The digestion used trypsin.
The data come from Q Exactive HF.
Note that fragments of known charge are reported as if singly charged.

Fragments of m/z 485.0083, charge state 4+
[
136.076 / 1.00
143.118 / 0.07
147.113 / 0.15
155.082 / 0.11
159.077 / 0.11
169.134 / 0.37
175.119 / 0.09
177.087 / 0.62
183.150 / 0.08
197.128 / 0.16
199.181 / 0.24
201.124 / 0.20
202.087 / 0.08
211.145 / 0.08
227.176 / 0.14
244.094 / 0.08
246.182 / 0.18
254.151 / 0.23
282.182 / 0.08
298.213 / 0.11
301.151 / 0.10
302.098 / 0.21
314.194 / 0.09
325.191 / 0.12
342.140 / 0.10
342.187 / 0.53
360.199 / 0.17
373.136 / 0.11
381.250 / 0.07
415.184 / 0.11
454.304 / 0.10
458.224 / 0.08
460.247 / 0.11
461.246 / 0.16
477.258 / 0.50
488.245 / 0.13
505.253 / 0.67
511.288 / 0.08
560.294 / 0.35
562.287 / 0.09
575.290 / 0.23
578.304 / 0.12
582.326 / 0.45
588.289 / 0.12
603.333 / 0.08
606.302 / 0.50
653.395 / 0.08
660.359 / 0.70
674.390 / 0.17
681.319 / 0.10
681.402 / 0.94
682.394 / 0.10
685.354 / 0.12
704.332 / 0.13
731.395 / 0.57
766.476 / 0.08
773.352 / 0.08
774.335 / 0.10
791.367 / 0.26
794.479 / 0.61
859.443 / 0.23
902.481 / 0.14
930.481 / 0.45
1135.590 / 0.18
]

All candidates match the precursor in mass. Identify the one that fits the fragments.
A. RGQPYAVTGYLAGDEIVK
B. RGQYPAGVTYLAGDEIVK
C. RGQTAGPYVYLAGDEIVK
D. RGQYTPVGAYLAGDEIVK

Candidate D, RGQYTPVGAYLAGDEIVK. b and y ions matched to peaks: 7 for A, 8 for B, 7 for C and 11 for D.

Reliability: 99%
Labelled peaks:
y1 147.113
y2 246.182
y5 603.333
y6 660.359
y7 731.395
y11 1135.590
b3 342.187
b4 505.253
b5 606.302
b8 859.443
b9 930.481
b5-H2O 588.289
a3 314.194
a4 477.258
a5 578.304
a9 902.481
internal AGD 244.094
internal PVG 254.151
internal GDE 302.098
internal AGDE 373.136
internal GDEI 415.184
immonium Y 136.076